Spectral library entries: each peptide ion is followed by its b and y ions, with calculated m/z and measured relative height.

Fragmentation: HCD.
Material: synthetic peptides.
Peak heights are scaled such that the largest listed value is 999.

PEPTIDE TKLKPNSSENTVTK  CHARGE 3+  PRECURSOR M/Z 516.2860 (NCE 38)
147.113 : 423 "y1"
230.150 : 578 "b2"
248.160 : 824 "y2"
343.234 : 230 "b3"
347.229 : 151 "y3"
385.232 : 15 "b7(2+)"
389.701 : 10 "y7(2+)"
428.748 : 18 "b8(2+)"
448.277 : 138 "y4"
471.329 : 83 "b4"
493.269 : 50 "b9(2+)"
538.765 : 762 "y10(2+)"
550.291 : 131 "b10(2+)"
562.320 : 310 "y5"
568.382 : 20 "b5"
600.815 : 65 "b11(2+)"
602.812 : 359 "y11(2+)"
650.349 : 23 "b12(2+)"
659.354 : 142 "y12(2+)"
682.425 : 19 "b6"
691.362 : 287 "y6"
723.402 : 87 "y13(2+)"
769.457 : 24 "b7"
778.394 : 262 "y7"
856.489 : 21 "b8"
865.426 : 343 "y8"
979.469 : 259 "y9"
985.531 : 59 "b9"
1076.522 : 999 "y10"
1099.574 : 57 "b10"
1200.622 : 29 "b11"
1204.617 : 20 "y11"

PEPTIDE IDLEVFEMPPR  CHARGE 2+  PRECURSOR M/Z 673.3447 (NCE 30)
175.119 : 72 "y1"
229.118 : 345 "b2"
272.172 : 45 "y2"
342.202 : 243 "b3"
369.224 : 519 "y3"
471.245 : 185 "b4"
500.265 : 300 "y4"
570.313 : 67 "b5"
629.308 : 300 "y5"
717.382 : 24 "b6"
776.376 : 999 "y6"
846.424 : 12 "b7"
875.444 : 611 "y7"
1004.487 : 367 "y8"
1117.571 : 175 "y9"
1232.598 : 159 "y10"

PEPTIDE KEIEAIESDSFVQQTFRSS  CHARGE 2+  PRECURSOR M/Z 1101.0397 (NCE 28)
258.145 : 310 "b2"
371.229 : 513 "b3"
496.251 : 317 "y4"
500.271 : 519 "b4"
571.309 : 935 "b5"
597.299 : 472 "y5"
684.393 : 795 "b6"
725.358 : 539 "y6"
813.435 : 538 "b7"
853.416 : 900 "y7"
853.418 : 900 "b15(2+)"
900.467 : 309 "b8"
1015.494 : 495 "b9"
1048.518 : 999 "b18(2+)"
1186.585 : 452 "y10"
1301.612 : 481 "y11"
1388.644 : 731 "y12"
1517.687 : 386 "y13"

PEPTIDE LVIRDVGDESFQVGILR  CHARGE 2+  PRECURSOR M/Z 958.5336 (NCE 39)
175.119 : 999 "y1"
213.160 : 522 "b2"
288.203 : 150 "y2"
458.309 : 126 "y4"
557.377 : 121 "y5"
597.372 : 207 "b5"
795.915 : 90 "y14(2+)"
852.457 : 108 "y15(2+)"
868.489 : 670 "b8"
919.536 : 254 "y8"
997.531 : 154 "b9"
1048.579 : 545 "y9"
1084.563 : 294 "b10"
1163.605 : 96 "y10"
1220.627 : 363 "y11"
1231.632 : 224 "b11"
1319.695 : 364 "y12"
1359.690 : 199 "b12"
1434.722 : 388 "y13"
1515.780 : 151 "b14"

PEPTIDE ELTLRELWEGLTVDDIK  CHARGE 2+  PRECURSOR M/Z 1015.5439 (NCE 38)
147.113 : 999 "y1"
243.134 : 149 "b2"
260.197 : 878 "y2"
375.224 : 201 "y3"
490.251 : 252 "y4"
589.319 : 106 "y5"
613.367 : 236 "b5"
614.322 : 154 "b10(2+)"
742.409 : 217 "b6"
855.493 : 304 "b7"
1041.573 : 377 "b8"
1170.615 : 511 "b9"
1227.637 : 619 "b10"
1340.721 : 153 "b11"
1441.769 : 113 "b12"
1655.864 : 195 "b14"
1770.891 : 368 "b15"

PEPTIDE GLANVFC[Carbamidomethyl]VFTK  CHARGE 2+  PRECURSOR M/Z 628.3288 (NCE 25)
147.113 : 52 "y1"
171.113 : 322 "b2"
242.150 : 142 "b3"
248.160 : 91 "y2"
356.193 : 92 "b4"
395.229 : 139 "y3"
401.202 : 8 "y6(2+)"
450.736 : 19 "y7(2+)"
455.261 : 180 "b5"
494.297 : 60 "y4"
507.758 : 25 "y8(2+)"
543.276 : 74 "y9(2+)"
599.818 : 7 "y10(2+)"
602.330 : 18 "b6"
654.328 : 248 "y5"
762.360 : 8 "b7"
801.396 : 999 "y6"
861.429 : 12 "b8"
900.465 : 234 "y7"
1008.497 : 10 "b9"
1014.508 : 275 "y8"
1085.545 : 202 "y9"
1109.545 : 8 "b10"